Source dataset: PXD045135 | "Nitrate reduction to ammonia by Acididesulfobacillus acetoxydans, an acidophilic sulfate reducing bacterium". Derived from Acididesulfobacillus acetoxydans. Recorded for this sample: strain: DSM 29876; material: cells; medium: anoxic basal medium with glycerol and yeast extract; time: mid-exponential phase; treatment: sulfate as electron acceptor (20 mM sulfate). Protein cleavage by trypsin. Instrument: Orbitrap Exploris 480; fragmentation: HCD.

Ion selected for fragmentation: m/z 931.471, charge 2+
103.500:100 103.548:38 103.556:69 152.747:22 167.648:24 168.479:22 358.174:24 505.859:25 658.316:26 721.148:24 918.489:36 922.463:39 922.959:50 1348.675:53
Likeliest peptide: SGGGVRPGFEGGQQPLYR (60%)
Observed mass: 1860.927 Da
What each peak is:
  918.489 y8
  1348.675 y12
  358.174 b5
  922.463 precursor-H2O^2
  922.959 precursor-NH3^2